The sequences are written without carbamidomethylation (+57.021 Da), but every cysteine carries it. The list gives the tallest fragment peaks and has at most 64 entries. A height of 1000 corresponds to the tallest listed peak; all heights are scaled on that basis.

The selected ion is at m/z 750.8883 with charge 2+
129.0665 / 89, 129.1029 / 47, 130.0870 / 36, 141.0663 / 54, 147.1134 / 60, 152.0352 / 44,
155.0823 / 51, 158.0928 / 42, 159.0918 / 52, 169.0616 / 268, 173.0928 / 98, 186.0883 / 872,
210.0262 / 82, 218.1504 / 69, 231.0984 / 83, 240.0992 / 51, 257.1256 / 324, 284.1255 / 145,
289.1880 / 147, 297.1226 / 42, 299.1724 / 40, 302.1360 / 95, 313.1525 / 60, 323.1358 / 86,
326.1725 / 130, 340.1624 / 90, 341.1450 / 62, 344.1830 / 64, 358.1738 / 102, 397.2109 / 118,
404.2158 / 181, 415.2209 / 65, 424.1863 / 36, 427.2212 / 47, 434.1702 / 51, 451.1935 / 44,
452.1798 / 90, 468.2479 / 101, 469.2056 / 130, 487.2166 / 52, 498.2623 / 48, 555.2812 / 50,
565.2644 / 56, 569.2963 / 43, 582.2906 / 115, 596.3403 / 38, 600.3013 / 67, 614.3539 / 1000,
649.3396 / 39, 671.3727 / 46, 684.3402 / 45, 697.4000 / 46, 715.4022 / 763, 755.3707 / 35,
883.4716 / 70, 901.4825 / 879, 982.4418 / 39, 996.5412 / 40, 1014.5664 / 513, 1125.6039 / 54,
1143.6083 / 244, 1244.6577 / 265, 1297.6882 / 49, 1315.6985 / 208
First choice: GQATELWTPIDAAK (almost certain)
Elemental formula: C67H105N17O22
Monoisotopic mass: 1499.7620 Da
Mass error: +0.0 ppm
Explained intensity: 87%
Bonds covered: 11 of 13
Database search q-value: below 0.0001
Neutral mass: 1499.762 Da
Peak labels: y1 (147.1134); y2 (218.1504); y3 (289.1880); y4 (404.2158); y6 (614.3539); y7 (715.4022); y8 (901.4825); y9 (1014.5664); y10 (1143.6083); y11 (1244.6577); y12 (1315.6985); b2 (186.0883); b3 (257.1256); b4 (358.1738); b5 (487.2166); b6 (600.3013); y1-H2O (129.1029); y1-NH3 (130.0870); y6-H2O (596.3403); y8-H2O (883.4716); y10-H2O (1125.6039); y12-H2O (1297.6882); y12-H2O++ (649.3396); b2-NH3 (169.0616); b3-NH3 (240.0992); b4-H2O (340.1624); b4-NH3 (341.1450); b5-H2O (469.2056); b6-H2O (582.2906); a2 (158.0928); int. AT-H2O (155.0823); int. AT (173.0928); int. TE (231.0984); int. ATE-H2O (284.1255); int. ATE (302.1360); int. PID (326.1725); int. TEL (344.1830); int. PIDA (397.2109); int. ATEL (415.2209); int. TPID (427.2212); int. PIDAA (468.2479); imm W (159.0918)

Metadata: Protease for the digest: trypsin. The experiment used Q Exactive as its mass spectrometer.